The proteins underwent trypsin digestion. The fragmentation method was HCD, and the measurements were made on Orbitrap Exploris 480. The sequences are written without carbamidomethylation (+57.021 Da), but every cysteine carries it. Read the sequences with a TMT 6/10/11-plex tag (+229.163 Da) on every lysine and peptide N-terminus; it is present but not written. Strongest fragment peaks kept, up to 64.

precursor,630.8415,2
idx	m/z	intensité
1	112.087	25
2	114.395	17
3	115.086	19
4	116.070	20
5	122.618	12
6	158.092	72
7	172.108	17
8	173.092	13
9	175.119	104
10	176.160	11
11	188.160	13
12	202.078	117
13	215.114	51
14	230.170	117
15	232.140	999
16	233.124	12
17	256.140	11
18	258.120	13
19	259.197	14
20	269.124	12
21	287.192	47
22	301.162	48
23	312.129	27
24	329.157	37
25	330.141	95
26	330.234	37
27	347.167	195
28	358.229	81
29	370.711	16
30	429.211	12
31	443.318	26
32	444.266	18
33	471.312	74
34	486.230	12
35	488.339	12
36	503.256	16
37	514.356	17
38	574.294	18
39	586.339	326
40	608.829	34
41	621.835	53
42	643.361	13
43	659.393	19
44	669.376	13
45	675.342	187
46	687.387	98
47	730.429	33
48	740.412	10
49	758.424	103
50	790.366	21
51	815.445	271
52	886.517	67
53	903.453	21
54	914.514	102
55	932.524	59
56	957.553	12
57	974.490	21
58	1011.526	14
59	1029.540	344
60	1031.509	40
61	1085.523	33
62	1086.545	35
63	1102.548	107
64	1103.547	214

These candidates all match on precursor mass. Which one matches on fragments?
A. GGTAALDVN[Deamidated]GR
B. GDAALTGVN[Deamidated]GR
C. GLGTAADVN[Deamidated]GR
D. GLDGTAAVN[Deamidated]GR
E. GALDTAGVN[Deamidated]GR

Selected: E, GALDTAGVN[Deamidated]GR. Matches among the b and y ions: 9 for A, 11 for B, 9 for C, 9 for D and 18 for E.

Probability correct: 99%
Matched peaks: 112.087 imm R-NH3 | 158.092 y1-NH3 | 173.092 int TA | 175.119 y1 | 215.114 y2-NH3 | 230.170 whole tag | 232.140 y2 | 259.197 a1 | 287.192 b1 | 329.157 y3-H2O | 330.141 y3-NH3 | 330.234 a2 | 347.167 y3 | 358.229 b2 | 429.211 y4-NH3 | 443.318 a3 | 471.312 b3 | 486.230 y5-NH3 | 503.256 y5 | 574.294 y6 | 586.339 b4 | 621.835 p-H2O++ | 659.393 a5 | 669.376 b5-H2O | 675.342 y7 | 687.387 b5 | 730.429 a6 | 740.412 b6-H2O | 758.424 b6 | 790.366 y8 | 815.445 b7 | 886.517 a8 | 903.453 y9 | 914.514 b8 | 974.490 y10 | 1011.526 b9-H2O | 1029.540 b9